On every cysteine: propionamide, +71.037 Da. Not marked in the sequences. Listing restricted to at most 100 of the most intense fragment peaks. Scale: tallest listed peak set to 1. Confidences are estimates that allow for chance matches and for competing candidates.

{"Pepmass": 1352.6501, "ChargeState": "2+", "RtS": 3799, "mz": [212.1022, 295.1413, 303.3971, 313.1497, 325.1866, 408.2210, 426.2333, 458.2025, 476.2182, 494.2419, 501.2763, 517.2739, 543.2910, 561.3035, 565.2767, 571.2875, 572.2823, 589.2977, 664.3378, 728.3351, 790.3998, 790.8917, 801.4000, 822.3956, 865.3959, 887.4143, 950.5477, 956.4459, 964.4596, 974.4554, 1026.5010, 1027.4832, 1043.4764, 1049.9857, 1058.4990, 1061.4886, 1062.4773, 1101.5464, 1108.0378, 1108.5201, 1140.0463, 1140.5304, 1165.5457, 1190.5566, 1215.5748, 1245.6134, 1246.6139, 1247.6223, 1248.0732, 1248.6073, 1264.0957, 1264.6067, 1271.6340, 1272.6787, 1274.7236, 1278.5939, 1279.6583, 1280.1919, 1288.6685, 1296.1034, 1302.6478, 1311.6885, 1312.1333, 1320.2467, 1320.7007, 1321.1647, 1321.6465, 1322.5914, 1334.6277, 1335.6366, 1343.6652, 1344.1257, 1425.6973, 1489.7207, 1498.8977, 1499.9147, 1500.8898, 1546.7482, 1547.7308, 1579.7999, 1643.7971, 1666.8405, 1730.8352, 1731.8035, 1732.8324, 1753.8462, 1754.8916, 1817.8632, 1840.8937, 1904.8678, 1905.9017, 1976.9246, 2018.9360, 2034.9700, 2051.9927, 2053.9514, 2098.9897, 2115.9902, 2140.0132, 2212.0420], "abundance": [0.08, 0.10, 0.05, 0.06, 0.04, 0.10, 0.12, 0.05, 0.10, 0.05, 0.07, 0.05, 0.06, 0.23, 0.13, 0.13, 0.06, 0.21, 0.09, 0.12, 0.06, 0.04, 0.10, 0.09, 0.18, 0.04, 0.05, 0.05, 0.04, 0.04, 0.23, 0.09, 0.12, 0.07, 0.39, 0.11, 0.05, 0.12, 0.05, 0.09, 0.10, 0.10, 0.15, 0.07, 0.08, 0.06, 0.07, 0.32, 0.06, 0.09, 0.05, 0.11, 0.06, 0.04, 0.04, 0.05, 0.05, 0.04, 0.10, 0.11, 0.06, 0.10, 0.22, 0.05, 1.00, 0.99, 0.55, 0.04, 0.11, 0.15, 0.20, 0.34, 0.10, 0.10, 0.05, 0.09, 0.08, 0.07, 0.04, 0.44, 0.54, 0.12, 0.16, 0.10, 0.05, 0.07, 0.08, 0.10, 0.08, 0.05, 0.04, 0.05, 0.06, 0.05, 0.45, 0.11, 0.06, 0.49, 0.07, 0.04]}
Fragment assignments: 1643.7971 (y17+), 2115.9902 (y22+), 2051.9927 (y22-CH4SO+), 1579.7999 (y17-CH4SO+), 1058.4990 (y22++), 1344.1257 (p-NH3++), 1026.5010 (y22-CH4SO++), 561.3035 (a5+), 589.2977 (b5+), 865.3959 (y7+), 1730.8352 (y18+), 1165.5457 (y11+), 1335.6366 (y13+), 571.2875 (b5-H2O+), 565.2767 (y5+), 728.3351 (y6+), 1043.4764 (b10-H2O+), 1101.5464 (y11-CH4SO+), 1666.8405 (y18-CH4SO+), 426.2333 (b4+), 1296.1034 (y26++), 1264.6067 (y26-CH4SO++ isotope), 1061.4886 (b10+), 801.4000 (y7-CH4SO+), 1140.5304 (b11-H2O+), 1817.8632 (y19+), 295.1413 (int(PNT-H2O)), 408.2210 (b4-H2O+), 1140.0463 (y23++), 1489.7207 (y15+), 664.3378 (y6-CH4SO+), 1108.5201 (y10+), 822.3956 (y17++), 1840.8937 (y20-CH4SO+), 1215.5748 (b12+), 212.1022 (int(GPG)), 2140.0132 (b22+), 1049.9857 (y22-NH3++), 1190.5566 (y24++), 501.2763 (y5-CH4SO+), 1546.7482 (y16+), 790.3998 (y17-CH4SO++), 2098.9897 (y22-NH3+), 313.1497 (int(PNT)), 2018.9360 (y21+), 572.2823 (b5-NH3+), 494.2419 (y4+), 1904.8678 (y20+), 1264.0957 (y26-CH4SO++), 956.4459 (b9-H2O+), 1976.9246 (b21+), 325.1866 (b3+), 964.4596 (y8+), 974.4554 (b9+), 887.4143 (b8+)
First choice: LPNTYPNSSSPGPGGLGGSVHYATM[Oxidation]AR 99%
Modified residues: oxidation on M25; Formula: C116H178N34O39S; Explained intensity: 56%; Backbone bonds with an ion: 19 of 26; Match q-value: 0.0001; From protein: Dedicator of cytokinesis protein 7 (DOCK7, Q96N67); Order not fixed by the main ion series: P2-N3, P13-G14, G15-L16, G18-S19, T24-R27

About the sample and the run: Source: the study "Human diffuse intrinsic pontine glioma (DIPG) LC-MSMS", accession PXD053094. The sample was obtained from Homo sapiens. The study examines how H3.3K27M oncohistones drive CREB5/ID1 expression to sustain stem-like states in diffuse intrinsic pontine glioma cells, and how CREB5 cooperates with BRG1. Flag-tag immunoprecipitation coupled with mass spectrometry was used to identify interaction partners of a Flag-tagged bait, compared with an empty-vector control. The proteins had been digested by trypsin. Instrument: Q Exactive HF, HCD.